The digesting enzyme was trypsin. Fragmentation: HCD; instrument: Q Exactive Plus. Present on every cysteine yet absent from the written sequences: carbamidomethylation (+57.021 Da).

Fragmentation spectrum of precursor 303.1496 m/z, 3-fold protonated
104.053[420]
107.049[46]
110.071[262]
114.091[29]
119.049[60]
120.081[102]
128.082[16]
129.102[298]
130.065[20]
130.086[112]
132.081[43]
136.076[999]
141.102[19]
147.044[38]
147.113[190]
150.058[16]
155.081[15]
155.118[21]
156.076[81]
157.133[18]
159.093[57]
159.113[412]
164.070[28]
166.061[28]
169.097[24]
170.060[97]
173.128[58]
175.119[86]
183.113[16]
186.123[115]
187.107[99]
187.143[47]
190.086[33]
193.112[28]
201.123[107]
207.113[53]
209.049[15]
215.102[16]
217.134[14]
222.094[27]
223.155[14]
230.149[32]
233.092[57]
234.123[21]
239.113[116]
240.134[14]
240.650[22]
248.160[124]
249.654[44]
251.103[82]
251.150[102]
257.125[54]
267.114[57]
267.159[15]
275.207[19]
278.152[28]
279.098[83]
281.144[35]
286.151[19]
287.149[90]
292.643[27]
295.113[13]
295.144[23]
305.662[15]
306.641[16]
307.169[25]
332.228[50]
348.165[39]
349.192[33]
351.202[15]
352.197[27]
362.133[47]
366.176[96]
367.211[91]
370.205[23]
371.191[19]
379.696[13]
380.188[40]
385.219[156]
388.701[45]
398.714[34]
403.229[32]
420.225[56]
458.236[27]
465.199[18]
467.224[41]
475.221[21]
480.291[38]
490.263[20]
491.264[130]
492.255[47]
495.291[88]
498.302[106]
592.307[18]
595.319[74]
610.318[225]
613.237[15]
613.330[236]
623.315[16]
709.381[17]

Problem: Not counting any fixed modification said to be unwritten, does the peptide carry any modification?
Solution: The answer is no.

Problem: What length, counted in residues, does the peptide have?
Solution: Residues: 7.

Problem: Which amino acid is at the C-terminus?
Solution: Lysine, i.e. K.

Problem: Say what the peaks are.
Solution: y1 = 147.113, y2 = 248.160, y3 = 385.219, y3^2 = 193.112, y4 = 498.302, y4^2 = 249.654, y5 = 613.330, y5^2 = 307.169, y6^2 = 388.701, b2 = 295.113, y1-H2O = 129.102, y1-NH3 = 130.086, y2-H2O = 230.149, y3-H2O = 367.211, y4-H2O = 480.291, y4-H2O^2 = 240.650, y5-H2O = 595.319, y6-H2O^2 = 379.696, y6-NH3^2 = 380.188, a2 = 267.114, internal IH-CO = 223.155, internal HT = 239.113, internal YD-CO = 251.103, internal IH = 251.150, internal YD = 279.098, internal IHT = 352.197, internal DIH = 366.176, internal DIHT = 467.224, immonium M = 104.053, immonium H = 110.071, immonium Y = 136.076

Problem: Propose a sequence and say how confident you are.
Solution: MYDIHTK
Probability correct: 99%

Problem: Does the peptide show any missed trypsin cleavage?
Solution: No, none.

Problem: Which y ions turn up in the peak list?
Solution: y1, y2, y3, y4, y5 and y6.